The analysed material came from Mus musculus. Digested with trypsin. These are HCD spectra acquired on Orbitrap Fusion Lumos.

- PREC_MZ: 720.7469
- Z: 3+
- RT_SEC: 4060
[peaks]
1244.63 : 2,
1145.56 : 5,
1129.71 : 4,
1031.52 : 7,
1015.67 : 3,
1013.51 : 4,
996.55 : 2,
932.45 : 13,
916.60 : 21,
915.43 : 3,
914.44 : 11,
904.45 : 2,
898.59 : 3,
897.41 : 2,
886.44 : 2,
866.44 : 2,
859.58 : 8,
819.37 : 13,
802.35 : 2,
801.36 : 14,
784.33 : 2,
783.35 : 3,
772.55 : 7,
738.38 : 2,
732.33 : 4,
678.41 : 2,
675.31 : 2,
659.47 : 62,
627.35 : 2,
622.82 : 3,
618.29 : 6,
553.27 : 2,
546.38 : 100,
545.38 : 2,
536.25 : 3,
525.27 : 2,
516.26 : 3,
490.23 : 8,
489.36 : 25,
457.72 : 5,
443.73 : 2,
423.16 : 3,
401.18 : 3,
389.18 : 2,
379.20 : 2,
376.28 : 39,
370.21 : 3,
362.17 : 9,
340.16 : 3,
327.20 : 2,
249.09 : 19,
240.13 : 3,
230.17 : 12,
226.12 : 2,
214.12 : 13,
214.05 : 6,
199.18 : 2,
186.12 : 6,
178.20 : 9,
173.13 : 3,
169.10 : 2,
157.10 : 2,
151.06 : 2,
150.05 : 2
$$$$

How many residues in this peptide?
19 amino acid residues.

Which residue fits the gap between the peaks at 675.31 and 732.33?
Gap: 57.02 | Match: glycine (G) | Residue mass: 57.02

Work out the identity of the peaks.
m/z 157.10: int VG
m/z 186.12: int VN-CO
m/z 214.12: int VN
m/z 230.17: whole tag
m/z 249.09: b2
m/z 327.20: int IVN
m/z 362.17: b3
m/z 370.21: int IQQ
m/z 376.28: y1
m/z 389.18: int M(+15.99)IQ
m/z 489.36: y2
m/z 490.23: b4
m/z 546.38: y3
m/z 618.29: b5
m/z 659.47: y4
m/z 675.31: b6
m/z 732.33: b7
m/z 772.55: y5
m/z 801.36: b8-H2O
m/z 802.35: b8-NH3
m/z 819.37: b8
m/z 859.58: y6
m/z 898.59: y7-H2O
m/z 904.45: a9
m/z 914.44: b9-H2O
m/z 915.43: b9-NH3
m/z 916.60: y7
m/z 932.45: b9
m/z 1013.51: b10-H2O
m/z 1015.67: y8
m/z 1031.52: b10
m/z 1129.71: y9
m/z 1145.56: b11
m/z 1244.63: b12

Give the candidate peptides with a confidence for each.
TM(+15.99)IQQGGSIVNVGSIIGLK(+229.16) - near certain, 99%

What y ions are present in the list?
y1, y2, y3, y4, y5, y6, y7, y8 and y9.

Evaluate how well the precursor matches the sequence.
The error is +0.1 ppm, given a calculated m/z of 720.7468.

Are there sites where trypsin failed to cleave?
The peptide contains none.

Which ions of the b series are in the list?
b2, b3, b4, b5, b6, b7, b8, b9, b10, b11 and b12.